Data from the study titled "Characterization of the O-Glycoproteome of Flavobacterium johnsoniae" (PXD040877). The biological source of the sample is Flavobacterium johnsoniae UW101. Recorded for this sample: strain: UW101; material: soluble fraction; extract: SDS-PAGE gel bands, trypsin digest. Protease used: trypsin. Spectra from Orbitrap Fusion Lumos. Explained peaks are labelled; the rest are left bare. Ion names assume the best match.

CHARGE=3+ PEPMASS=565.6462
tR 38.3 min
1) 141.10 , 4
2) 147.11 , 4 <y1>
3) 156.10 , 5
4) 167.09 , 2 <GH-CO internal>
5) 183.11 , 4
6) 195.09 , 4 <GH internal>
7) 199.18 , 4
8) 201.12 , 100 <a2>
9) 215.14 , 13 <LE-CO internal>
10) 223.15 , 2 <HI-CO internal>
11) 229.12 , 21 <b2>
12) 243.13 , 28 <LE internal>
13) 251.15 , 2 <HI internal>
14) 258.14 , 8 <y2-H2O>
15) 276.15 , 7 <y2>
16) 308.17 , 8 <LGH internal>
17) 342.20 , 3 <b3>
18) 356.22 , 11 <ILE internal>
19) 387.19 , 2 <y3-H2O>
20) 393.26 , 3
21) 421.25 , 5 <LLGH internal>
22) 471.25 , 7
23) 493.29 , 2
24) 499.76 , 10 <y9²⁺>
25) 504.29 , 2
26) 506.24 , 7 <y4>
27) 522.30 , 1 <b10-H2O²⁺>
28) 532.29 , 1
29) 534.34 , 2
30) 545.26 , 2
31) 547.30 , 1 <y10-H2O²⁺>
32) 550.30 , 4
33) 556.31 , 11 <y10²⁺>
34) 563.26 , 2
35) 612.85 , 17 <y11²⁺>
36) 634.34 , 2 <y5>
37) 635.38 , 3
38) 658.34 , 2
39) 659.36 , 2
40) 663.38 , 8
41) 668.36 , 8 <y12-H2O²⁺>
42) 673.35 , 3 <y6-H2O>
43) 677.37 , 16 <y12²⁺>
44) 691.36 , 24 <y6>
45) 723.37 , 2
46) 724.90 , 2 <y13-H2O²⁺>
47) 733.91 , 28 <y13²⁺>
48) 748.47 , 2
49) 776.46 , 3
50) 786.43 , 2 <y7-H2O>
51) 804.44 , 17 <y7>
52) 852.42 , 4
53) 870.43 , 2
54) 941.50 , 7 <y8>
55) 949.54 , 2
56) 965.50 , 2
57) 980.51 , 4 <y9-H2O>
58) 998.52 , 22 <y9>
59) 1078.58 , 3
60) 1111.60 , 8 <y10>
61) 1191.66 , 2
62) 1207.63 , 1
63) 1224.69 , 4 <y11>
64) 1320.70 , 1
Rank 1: DILELLGHIGKTEEK
Conf.: confident
Other possibilities: none
Molecular formula: C75H127N19O25; Share of listed intensity explained: 84%; Measured neutral mass: 1693.917 Da